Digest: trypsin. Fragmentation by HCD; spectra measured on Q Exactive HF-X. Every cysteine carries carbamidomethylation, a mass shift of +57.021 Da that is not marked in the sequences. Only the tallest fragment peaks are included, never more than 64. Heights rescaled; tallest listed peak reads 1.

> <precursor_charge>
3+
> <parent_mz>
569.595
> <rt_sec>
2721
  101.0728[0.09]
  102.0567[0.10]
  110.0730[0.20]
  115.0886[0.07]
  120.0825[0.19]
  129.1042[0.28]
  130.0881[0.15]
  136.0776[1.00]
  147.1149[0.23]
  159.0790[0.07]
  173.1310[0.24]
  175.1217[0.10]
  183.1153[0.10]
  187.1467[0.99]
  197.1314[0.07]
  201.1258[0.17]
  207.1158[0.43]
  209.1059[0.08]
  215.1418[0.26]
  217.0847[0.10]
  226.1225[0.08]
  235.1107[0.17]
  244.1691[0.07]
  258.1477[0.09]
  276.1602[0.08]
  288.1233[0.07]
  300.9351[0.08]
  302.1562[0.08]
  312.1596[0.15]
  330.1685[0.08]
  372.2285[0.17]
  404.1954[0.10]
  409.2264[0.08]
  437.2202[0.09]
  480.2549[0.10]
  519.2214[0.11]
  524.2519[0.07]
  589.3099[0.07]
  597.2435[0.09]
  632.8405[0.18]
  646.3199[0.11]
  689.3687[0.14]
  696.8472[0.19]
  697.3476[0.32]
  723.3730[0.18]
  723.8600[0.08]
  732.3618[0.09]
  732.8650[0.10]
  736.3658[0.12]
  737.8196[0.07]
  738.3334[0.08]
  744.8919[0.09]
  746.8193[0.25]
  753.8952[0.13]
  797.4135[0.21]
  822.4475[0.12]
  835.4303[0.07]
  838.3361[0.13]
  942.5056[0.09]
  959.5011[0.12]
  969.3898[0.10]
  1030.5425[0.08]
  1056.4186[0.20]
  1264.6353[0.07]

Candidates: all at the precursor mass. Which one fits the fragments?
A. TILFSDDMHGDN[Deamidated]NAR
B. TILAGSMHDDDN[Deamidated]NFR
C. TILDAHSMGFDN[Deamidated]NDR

The answer is C.

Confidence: 0.95
Peaks accounted for: 110.0730 is imm H | 120.0825 is imm F | 175.1217 is y1 | 187.1467 is a2 | 197.1314 is b2-H2O | 215.1418 is b2 | 404.1954 is y3 | 437.2202 is int. LDAH | 519.2214 is y4 | 597.2435 is y10(2+) | 737.8196 is y13-H2O(2+) | 746.8193 is y13(2+) | 838.3361 is y7 | 969.3898 is y8 | 1056.4186 is y9